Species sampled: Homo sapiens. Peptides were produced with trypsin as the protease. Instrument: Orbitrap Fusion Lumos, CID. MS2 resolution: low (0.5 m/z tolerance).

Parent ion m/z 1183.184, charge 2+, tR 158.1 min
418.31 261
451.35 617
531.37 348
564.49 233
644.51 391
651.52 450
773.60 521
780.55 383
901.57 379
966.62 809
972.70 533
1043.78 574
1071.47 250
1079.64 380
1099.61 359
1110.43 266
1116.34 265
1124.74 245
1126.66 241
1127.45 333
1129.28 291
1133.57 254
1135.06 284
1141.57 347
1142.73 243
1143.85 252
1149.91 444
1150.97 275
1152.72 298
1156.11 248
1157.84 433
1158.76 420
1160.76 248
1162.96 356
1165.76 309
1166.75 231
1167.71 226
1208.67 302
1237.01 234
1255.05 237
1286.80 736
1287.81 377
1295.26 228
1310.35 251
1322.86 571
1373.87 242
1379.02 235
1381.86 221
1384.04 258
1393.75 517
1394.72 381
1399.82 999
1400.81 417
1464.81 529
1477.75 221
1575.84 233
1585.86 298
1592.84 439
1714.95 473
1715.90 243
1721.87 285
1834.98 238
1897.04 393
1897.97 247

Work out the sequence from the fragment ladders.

Precursor record: m/z 1183.184 | charge 2+ | neutral mass 2364.353 Da.

Take water plus a proton (19.018) as the start and read the y series from the C-terminus:
y1 451.35: +432.33 = K(+304.21)
y2 564.49: +113.14 = L/I
y3 651.52: +87.03 = S
y4 780.55: +129.03 = E
y5 966.62: +186.07 = W
y6 1079.64: +113.02 = L/I
y7 1208.67: +129.03 = E
y8 1322.86: +114.19 = N
y9 1393.75: +70.89 = A
y10 1464.81: +71.06 = A
y11 1592.84: +128.03 = Q
y12 1721.87: +129.03 = E
y13 1834.98: +113.11 = L/I
What is left from the last y ion to MH+: 530.38 = a gap that may be E + P, or L/I + L/I, after taking off the terminal +304.21 (this step gives no order)

The b ions, taken from the N-terminus, build up from a proton (1.007):
b1 418.31: +417.30 = L/I with the terminal +304.21
b2 531.37: +113.06 = L/I
b3 644.51: +113.14 = L/I
b4 773.60: +129.09 = E
b5 901.57: +127.97 = Q
b6 972.70: +71.13 = A
b7 1043.78: +71.08 = A
b8 1157.84: +114.06 = N
b9 1286.80: +128.96 = E
b10 1399.82: +113.02 = L/I
b11 1585.86: +186.04 = W
b12 1714.95: +129.09 = E
Delta (MH+ - H2O - last b): 632.40 = an open gap

The peptide in the match is [TMTpro]-LLLEQAANEIWESIK[TMTpro], at 2364.355 Da by calculation. These steps cannot tell L from I.

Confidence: 99%
Peak annotations: 1399.82 -> b10; 966.62 -> y5; 1286.80 -> b9; 451.35 -> y1; 1043.78 -> b7; 1322.86 -> y8; 972.70 -> b6; 1464.81 -> y10; 773.60 -> b4; 1393.75 -> y9; 1714.95 -> b12; 651.52 -> y3; 1592.84 -> y11; 1157.84 -> b8; 1400.81 -> b10 isotope; 644.51 -> b3; 780.55 -> y4; 1394.72 -> y9 isotope; 1079.64 -> y6; 901.57 -> b5; 1287.81 -> b9 isotope; 531.37 -> b2; 1208.67 -> y7; 1585.86 -> b11; 1721.87 -> y12; 418.31 -> b1; 1715.90 -> b12 isotope; 1834.98 -> y13; 564.49 -> y2; 1575.84 -> y11-NH3; 1381.86 -> b10-H2O